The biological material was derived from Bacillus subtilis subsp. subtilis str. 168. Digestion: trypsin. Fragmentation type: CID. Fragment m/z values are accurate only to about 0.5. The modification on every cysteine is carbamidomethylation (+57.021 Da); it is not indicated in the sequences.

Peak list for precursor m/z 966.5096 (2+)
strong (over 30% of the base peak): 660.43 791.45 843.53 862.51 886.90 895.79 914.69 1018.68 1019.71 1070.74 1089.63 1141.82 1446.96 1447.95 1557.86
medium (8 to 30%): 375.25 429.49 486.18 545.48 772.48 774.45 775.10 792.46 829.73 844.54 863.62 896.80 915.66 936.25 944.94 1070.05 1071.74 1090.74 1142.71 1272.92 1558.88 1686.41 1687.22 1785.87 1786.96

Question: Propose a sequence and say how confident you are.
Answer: {"(carb)-VIETPFIAGVAMDGIEVK": "90%"}

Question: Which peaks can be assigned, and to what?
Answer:
375.25 y3
486.18 b4
545.48 y5
660.43 y6
774.45 y7-NH3 or y15++
791.45 y7
792.46 y7 13C
843.53 b7
844.54 b7 13C
862.51 y8
863.62 y8 13C
895.79 y17++
914.69 b8
915.66 b8 13C
1018.68 y10
1019.71 y10 13C
1070.74 b10
1071.74 b10 13C
1089.63 y11
1090.74 y11 13C
1141.82 b11
1142.71 b11 13C
1272.92 b12
1446.96 y14
1447.95 y14 13C
1557.86 b15
1558.88 b15 13C
1785.87 b17
1786.96 b17 13C

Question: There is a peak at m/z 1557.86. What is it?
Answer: The peak at m/z 1557.86 is assigned to b15, which represents the first 15 residues (VIETPFIAGVAMDGI), charge 1+.

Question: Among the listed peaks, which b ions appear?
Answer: b4, b7, b8, b10, b11, b12, b15 and b17.

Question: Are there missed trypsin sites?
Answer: Zero.

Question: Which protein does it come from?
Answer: Flotillin-like protein FloA (floA, P54466), residues 132 to 149.